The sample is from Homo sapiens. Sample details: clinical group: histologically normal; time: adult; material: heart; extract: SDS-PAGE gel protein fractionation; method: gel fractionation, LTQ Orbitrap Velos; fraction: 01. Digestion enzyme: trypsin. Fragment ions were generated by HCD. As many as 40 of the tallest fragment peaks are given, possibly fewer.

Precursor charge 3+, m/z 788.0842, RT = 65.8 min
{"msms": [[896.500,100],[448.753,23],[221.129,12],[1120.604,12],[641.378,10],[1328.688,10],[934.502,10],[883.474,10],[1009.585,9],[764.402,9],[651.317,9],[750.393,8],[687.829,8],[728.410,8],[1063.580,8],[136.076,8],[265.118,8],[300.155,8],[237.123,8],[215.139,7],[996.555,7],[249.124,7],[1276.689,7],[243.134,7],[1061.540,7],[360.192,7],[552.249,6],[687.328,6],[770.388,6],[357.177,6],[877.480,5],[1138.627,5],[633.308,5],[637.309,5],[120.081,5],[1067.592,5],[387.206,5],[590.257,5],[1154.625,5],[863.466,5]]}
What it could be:
1. [Carbamyl]-YTIMVLFANQEIPASPFHIK: probable
Monoisotopic mass: 2361.2191 Da
Error: +4.9 ppm
Intensity explained: 54%
Source protein: Filamin-C (FLNC, Q14315)
Order not shown by the fragments: Y1-M4, F7-Q10, P13-A14, P16-K20
Ion assignments: imm. F at 120.081; imm. Y at 136.076; TI internal at 215.139; EI internal at 243.134; y8 2+ at 448.753; b4 at 552.249; b5-H2O at 633.308; PASPFH internal at 637.309; y5 at 641.378; b5 at 651.317; y6 at 728.410; b6 at 764.402; y8 at 896.500; y9 at 1009.585; y10 at 1138.627